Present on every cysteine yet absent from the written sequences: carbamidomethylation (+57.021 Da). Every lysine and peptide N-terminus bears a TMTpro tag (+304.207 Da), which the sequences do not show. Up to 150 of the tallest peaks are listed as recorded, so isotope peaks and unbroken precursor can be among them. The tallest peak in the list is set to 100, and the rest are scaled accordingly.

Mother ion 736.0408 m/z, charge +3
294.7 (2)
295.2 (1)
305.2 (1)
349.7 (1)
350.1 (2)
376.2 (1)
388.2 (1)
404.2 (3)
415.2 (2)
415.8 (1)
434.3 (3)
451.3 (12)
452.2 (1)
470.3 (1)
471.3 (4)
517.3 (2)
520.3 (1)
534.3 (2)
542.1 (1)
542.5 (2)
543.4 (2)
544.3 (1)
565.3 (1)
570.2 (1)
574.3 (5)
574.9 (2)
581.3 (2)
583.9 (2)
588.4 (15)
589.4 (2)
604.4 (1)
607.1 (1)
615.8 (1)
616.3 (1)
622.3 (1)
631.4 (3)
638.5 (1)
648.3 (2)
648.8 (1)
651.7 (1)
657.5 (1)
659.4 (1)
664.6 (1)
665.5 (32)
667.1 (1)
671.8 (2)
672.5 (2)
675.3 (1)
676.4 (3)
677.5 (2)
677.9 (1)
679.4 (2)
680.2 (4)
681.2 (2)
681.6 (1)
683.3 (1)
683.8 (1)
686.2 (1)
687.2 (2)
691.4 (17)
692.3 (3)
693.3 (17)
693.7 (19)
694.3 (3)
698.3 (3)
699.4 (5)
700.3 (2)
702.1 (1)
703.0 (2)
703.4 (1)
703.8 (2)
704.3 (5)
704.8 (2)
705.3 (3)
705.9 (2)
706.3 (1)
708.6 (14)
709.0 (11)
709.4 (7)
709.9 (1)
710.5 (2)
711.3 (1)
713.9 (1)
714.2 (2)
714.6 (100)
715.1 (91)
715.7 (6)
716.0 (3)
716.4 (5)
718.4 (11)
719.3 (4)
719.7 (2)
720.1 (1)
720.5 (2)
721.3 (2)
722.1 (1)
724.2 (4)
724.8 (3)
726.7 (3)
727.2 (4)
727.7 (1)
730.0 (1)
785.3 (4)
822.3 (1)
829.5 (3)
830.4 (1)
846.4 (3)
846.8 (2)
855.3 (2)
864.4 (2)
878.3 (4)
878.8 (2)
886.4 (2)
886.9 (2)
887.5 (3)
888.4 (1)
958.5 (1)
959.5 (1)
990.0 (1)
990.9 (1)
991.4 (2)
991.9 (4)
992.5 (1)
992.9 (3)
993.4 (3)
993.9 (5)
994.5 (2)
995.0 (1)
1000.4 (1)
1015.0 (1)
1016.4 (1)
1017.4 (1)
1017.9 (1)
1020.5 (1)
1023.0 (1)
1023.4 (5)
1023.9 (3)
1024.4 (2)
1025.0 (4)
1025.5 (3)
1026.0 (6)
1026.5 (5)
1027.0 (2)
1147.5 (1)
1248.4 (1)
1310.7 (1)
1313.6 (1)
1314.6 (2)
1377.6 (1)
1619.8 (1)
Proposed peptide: EM[Oxidation]GFTNM[Oxidation]TEIQHK, 90%
Elemental formula: C82[13C]14H154N20[15N]4O30S2 | Share of listed intensity explained: 10% | Backbone bonds with an ion: 7 of 12 | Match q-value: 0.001 | From protein: ATP-dependent RNA helicase DDX18 (DDX18, Q9NVP1) | Position in protein: 196-208 | Organism: Homo sapiens | Residues the ladder does not order: E1-F4, N6-M7, T8-E9
Peak labels: y(1) (451.3), y(2) (588.4), y(2)^2 (294.7), y(3) (716.4), y(4) (829.5), b(4) (785.3), b(5) (886.4), b(7)^2 (574.3), y(3)-18 (698.3), y(3)-17 (699.4), y(1) M+1 (452.2), y(2) M+1 (589.4), y(3)-17 M+1 (700.3), y(4) M+1 (830.4)

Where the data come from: The sample derives from Homo sapiens. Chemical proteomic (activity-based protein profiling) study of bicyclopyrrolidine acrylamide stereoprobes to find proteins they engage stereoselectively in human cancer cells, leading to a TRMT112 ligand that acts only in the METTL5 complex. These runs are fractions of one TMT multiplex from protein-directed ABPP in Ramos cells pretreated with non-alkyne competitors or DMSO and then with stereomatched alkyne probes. Experimental condition: strain: Ramos; material: cells; extract: streptavidin enrichment of probe-labelled proteins (protein-directed ABPP); method: TMT multiplex, MS3, Orbitrap; multiplexed conditions: DMSO or competitors FWG-1A, FWG-1B, FWG-2A, FWG-2B (50 µM, 3 h) followed by alkyne probes FWG-3A, FWG-3B, FWG-4A, FWG-4B (10 µM, 1 h); fraction: 06. Enzymatic digestion was performed using trypsin. These are CID spectra. Fragment m/z values are accurate only to about 0.5.